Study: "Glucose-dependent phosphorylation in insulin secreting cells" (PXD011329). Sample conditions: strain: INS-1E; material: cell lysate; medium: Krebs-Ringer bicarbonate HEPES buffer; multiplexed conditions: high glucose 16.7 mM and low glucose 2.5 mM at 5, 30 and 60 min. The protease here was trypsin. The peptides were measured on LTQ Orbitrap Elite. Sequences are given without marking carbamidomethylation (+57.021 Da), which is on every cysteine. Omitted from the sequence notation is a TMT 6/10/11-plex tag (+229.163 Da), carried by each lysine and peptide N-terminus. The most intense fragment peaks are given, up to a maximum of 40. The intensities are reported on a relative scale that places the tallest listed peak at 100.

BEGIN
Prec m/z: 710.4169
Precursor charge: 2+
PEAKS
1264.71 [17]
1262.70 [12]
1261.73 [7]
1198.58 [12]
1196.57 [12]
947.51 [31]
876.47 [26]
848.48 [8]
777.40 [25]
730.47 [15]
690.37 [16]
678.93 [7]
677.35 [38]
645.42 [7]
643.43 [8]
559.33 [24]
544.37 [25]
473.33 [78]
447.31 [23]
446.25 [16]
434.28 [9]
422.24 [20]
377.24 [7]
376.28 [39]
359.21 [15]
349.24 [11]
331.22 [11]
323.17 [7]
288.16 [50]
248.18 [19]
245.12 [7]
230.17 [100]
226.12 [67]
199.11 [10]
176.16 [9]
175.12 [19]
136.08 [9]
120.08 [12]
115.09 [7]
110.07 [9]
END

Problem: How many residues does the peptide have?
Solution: 9 residues long.

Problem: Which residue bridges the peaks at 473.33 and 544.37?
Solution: Observed 71.04, residue mass 71.04, matched to alanine (A).

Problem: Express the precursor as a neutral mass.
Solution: 1418.819 Da, where the mass equals 2 times (m/z − 1.00728).

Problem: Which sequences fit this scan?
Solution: ESLMSVAPK - high, 99%

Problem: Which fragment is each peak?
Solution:
230.17: tag ion
331.22: a1
359.21: b1
376.28: y1
446.25: b2
473.33: y2
544.37: y3
559.33: b3
643.43: y4
690.37: b4
730.47: y5
777.40: b5
848.48: a6
876.47: b6
947.51: b7

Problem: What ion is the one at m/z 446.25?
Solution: The ion b2 accounts for m/z 446.25: the first 2 residues (ES), charge 1+.

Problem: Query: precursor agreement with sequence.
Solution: m/z calculated: 710.4177. Resulting error: -1.2 ppm.